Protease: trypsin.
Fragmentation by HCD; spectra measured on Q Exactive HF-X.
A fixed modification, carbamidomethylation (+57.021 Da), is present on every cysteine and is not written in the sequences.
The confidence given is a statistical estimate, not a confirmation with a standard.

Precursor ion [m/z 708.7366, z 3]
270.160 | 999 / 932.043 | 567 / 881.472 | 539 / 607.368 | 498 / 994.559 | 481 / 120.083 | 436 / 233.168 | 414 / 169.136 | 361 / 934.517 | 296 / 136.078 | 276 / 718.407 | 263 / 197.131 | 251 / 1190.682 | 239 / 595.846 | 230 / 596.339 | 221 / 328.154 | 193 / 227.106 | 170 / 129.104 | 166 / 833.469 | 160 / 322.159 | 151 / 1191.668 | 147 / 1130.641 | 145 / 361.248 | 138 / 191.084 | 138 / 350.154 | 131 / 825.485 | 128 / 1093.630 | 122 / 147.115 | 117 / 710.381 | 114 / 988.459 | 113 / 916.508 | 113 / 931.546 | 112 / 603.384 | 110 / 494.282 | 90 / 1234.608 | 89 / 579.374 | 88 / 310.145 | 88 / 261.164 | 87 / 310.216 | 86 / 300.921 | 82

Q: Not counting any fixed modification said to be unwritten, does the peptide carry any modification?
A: No modifications to list.

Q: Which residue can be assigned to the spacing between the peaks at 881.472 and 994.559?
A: Spacing 113.087 -> leucine or isoleucine (L/I), residue mass 113.084.

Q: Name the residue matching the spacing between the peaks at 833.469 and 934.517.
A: Spacing 101.048 -> threonine (T), residue mass 101.048.

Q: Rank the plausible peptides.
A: KFAFIPETPVLYDELTLK (very strong, 99%)

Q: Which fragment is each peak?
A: y7 (881.472), b5 (607.368), y8 (994.559), imm. F (120.083), int(FI-CO) (233.168), int(PV-CO) (169.136), b8 (934.517), imm. Y (136.078), y6 (718.407), int(PV) (197.131), y10 (1190.682), y10++ (595.846), int(PET) (328.154), int(PE) (227.106), y1-H2O (129.104), b7 (833.469), b10 (1130.641), y3 (361.248), y9 (1093.630), y1 (147.115), b8-H2O (916.508), y5 (603.384), b4 (494.282), a5 (579.374), int(PET-H2O) (310.145), int(FI) (261.164), int(PVL) (310.216)

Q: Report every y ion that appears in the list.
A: y1, y3, y5, y6, y7, y8, y9 and y10.

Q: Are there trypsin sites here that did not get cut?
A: Missed cleavages: 1; C-terminal to K1.